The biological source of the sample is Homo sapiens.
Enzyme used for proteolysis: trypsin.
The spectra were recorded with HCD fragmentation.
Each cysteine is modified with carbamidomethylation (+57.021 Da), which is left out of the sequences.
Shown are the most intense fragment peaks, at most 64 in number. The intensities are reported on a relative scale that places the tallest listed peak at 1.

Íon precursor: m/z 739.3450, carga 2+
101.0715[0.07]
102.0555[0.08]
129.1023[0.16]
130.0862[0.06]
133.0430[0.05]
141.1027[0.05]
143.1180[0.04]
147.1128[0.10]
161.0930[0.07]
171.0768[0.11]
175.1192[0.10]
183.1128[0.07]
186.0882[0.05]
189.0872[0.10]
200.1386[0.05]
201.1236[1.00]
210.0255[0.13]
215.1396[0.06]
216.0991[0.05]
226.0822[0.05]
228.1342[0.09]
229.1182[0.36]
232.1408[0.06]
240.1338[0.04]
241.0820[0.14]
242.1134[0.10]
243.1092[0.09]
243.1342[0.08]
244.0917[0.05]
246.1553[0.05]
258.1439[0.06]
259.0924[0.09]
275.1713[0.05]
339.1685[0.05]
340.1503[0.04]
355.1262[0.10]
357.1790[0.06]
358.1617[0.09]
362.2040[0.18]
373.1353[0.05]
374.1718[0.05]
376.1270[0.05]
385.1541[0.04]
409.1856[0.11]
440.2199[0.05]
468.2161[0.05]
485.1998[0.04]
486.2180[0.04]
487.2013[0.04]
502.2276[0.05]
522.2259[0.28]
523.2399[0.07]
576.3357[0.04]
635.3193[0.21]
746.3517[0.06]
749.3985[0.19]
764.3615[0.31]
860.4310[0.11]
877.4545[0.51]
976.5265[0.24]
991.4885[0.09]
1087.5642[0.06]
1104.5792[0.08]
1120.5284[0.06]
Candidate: DLEENIEICSQK
Confidence: very strong
Modified residues: only the fixed ones
Monoisotopic mass: 1476.6766 Da
Precursor error: -0.8 ppm
Backbone bonds with an ion: 8 of 11
Observed mass: 1476.675 Da
Order taken from the database: D1-L2, N5-I6, I8-C9
Assignments:
101.0715[0.07] <Q immonium>
102.0555[0.08] <E immonium>
129.1023[0.16] <y1-H2O>
130.0862[0.06] <y1-NH3>
133.0430[0.05] <C(cam) immonium>
141.1027[0.05] <unassigned>
143.1180[0.04] <unassigned>
147.1128[0.10] <y1>
161.0930[0.07] <unassigned>
171.0768[0.11] <unassigned>
175.1192[0.10] <unassigned>
183.1128[0.07] <unassigned>
186.0882[0.05] <unassigned>
189.0872[0.10] <unassigned>
200.1386[0.05] <internal NI-CO>
201.1236[1.00] <a2>
210.0255[0.13] <unassigned>
215.1396[0.06] <internal LE-CO>
216.0991[0.05] <internal SQ>
226.0822[0.05] <internal EN-H2O>
228.1342[0.09] <internal NI>
229.1182[0.36] <b2>
232.1408[0.06] <unassigned>
240.1338[0.04] <unassigned>
241.0820[0.14] <internal EE-H2O>
242.1134[0.10] <unassigned>
243.1092[0.09] <unassigned>
243.1342[0.08] <internal LE>
244.0917[0.05] <internal EN>
246.1553[0.05] <unassigned>
258.1439[0.06] <y2-NH3>
259.0924[0.09] <internal EE>
275.1713[0.05] <y2>
339.1685[0.05] <internal ENI-H2O>
340.1503[0.04] <b3-H2O>
355.1262[0.10] <internal EEN-H2O>
357.1790[0.06] <internal ENI>
358.1617[0.09] <b3>
362.2040[0.18] <y3>
373.1353[0.05] <internal EEN>
374.1718[0.05] <y6-NH3²⁺>
376.1270[0.05] <internal CSQ>
385.1541[0.04] <unassigned>
409.1856[0.11] <unassigned>
440.2199[0.05] <unassigned>
468.2161[0.05] <unassigned>
485.1998[0.04] <unassigned>
486.2180[0.04] <internal LEEN>
487.2013[0.04] <b4>
502.2276[0.05] <unassigned>
522.2259[0.28] <unassigned>
523.2399[0.07] <unassigned>
576.3357[0.04] <unassigned>
635.3193[0.21] <y5>
746.3517[0.06] <y6-H2O>
749.3985[0.19] <unassigned>
764.3615[0.31] <y6>
860.4310[0.11] <unassigned>
877.4545[0.51] <unassigned>
976.5265[0.24] <unassigned>
991.4885[0.09] <y8>
1087.5642[0.06] <unassigned>
1104.5792[0.08] <unassigned>
1120.5284[0.06] <y9>